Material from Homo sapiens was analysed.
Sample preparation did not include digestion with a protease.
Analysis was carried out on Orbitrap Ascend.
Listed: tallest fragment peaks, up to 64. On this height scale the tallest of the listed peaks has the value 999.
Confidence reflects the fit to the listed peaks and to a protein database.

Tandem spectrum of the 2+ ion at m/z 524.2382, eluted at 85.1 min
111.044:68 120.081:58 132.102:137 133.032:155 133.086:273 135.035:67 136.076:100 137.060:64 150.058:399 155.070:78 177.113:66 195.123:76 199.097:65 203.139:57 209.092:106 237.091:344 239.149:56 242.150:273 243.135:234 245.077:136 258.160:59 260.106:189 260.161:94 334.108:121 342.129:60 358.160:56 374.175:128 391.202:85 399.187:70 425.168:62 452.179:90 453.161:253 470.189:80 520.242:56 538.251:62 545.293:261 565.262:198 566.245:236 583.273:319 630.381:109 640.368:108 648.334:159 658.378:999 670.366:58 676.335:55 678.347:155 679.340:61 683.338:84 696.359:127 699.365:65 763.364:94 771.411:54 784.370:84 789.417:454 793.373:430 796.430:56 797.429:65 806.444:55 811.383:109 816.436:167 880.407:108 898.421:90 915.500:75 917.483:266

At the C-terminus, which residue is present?
M, methionine.

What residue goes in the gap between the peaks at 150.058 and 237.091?
Observed difference: 87.033. Matching residue: serine (S). Residue mass: 87.032.

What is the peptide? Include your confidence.
QPDELLDSM [very strong, 99%]

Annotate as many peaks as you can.
y1 at 150.058 | b2-NH3 at 209.092 | y2 at 237.091 | y3-H2O at 334.108 | PDE internal at 342.129 | DEL internal at 358.160 | b4-H2O at 452.179 | b4-NH3 at 453.161 | b4 at 470.189 | b5-H2O at 565.262 | b5-NH3 at 566.245 | b5 at 583.273 | b6-H2O at 678.347 | b6 at 696.359 | b7-H2O at 793.373 | b7 at 811.383 | b8-H2O at 880.407 | b8 at 898.421
Probable second peptide in the scan: KDSTLIMQL (2+), giving y1 at 132.102 | y2 at 260.161 | y3 at 391.202 | b5 at 545.293 | b6 at 658.378 | b7 at 789.417 | b8 at 917.483